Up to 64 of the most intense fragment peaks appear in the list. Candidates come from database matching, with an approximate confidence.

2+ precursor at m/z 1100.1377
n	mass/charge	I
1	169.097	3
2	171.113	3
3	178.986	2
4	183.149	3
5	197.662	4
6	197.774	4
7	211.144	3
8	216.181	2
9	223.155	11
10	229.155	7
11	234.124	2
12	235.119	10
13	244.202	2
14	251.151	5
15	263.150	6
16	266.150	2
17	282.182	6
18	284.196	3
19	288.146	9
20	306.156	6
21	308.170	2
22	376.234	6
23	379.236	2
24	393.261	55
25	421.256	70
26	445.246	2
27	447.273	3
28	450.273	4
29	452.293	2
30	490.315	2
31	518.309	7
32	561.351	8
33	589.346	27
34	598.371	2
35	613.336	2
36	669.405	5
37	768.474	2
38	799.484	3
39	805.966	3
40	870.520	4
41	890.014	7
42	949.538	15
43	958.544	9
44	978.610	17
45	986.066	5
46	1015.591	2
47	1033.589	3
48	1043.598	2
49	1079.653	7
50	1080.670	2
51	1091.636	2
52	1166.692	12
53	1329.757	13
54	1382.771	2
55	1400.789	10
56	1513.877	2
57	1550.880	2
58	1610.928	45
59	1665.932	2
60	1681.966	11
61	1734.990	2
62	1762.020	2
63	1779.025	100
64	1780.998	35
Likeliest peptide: GLLHPAPLAYSTPLVAARAAPL (confidence 98%)
PTMs: none
Elemental formula: C103H167N27O26
Theoretical neutral mass: 2198.2576 Da
Precursor mass error: +1.5 ppm
Intensity explained: 84%
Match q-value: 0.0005
Protein: Larval cuticle protein A2B (HERILL_LOCUS6310, A0A7R8YT67)
Protein's organism: Hermetia illucens
Identified fragments:
229.16: y2
598.37: y6
669.41: y7
768.47: y8
978.61: y10
1079.65: y11
1166.69: y12
1329.76: y13
1400.79: y14
1513.88: y15
1610.93: y16
805.97: y16++
1681.97: y17
1779.03: y18
890.01: y18++
958.54: y19++
171.11: b2
284.20: b3
421.26: b4
518.31: b5
589.35: b6
799.48: b8
870.52: b9
1033.59: b10
986.07: b20++
211.14: y2-H2O
282.18: y3-H2O
1382.77: y14-H2O
949.54: y19-H2O++
393.26: a4
490.32: a5
561.35: a6
169.10: int PA
223.16: int LH-CO
235.12: int HP
251.15: int LH
266.15: int PAP
306.16: int HPA
379.24: int PAPL
445.25: int PLAY
450.27: int PAPLA
613.34: int PAPLAY

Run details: The sample was sourced from Hermetia illucens. Whole larvae collected 24 h after injection were ground in liquid nitrogen and lysed in 8 M urea with protease inhibitor, sonicated and centrifuged; peptides were collected by ultrafiltration and analysed by EASY-nLC 1200 nanoLC-MS/MS on a Q Exactive HF-X. There was no protease digestion in this experiment. Mass spectrometer: Q Exactive HF-X. Fragmentation method: HCD.